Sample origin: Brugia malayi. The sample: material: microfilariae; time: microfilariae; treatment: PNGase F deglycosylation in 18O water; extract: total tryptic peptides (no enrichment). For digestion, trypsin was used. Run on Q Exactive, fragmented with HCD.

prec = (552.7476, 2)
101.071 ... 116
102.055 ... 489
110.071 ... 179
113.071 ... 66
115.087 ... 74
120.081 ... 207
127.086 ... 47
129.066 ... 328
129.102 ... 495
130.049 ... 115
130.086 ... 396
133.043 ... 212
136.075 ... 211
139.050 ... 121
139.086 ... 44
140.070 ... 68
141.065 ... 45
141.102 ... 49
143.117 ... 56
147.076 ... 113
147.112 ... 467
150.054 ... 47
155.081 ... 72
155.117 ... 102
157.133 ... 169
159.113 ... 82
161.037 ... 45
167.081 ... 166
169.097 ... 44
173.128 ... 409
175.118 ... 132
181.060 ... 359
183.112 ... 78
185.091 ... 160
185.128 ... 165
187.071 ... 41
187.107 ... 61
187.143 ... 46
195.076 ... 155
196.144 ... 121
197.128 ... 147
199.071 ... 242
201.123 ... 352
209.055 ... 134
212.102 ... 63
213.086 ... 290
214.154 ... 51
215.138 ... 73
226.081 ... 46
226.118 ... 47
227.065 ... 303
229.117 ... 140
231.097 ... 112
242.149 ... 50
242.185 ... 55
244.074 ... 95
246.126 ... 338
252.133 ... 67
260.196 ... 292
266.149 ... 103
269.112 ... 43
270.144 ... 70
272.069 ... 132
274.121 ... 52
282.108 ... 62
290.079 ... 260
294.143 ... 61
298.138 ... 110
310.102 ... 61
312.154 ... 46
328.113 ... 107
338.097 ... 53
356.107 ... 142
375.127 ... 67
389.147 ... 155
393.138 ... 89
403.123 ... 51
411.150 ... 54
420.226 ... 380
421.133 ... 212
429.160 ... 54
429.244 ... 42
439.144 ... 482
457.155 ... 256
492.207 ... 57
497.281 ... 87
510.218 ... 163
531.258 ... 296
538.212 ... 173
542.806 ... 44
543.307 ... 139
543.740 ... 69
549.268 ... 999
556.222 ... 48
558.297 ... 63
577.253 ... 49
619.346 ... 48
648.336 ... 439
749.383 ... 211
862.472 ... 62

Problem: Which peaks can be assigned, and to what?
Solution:
147.112	y1 +K
260.196	y2 +I
420.226	y3 +C[Carbamidomethyl]
549.268	y4 +E
648.336	y5 +V
749.383	y6 +T
227.065	b2 +[Gln->pyro-Glu]-QD
356.107	b3 +E
457.155	b4 +T
556.222	b5 +V
129.102	y1-H2O
130.086	y1-NH3
242.185	y2-H2O
531.258	y4-H2O
209.055	b2-H2O
338.097	b3-H2O
439.144	b4-H2O
538.212	b5-H2O
199.071	a2
328.113	a3
429.160	a4
543.740	p-H2O++
389.147	internal VEC[Carbamidomethyl]
101.071	immonium Q
102.055	immonium E
133.043	immonium C(cam)

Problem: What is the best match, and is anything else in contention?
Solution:
1) [Gln->pyro-Glu]-QDETVEC[Carbamidomethyl]IK: 99%

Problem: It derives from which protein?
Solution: peptidylprolyl isomerase (FKBP59, Q86M29), residues 317 to 325; it is shared, with other genes numbering 1.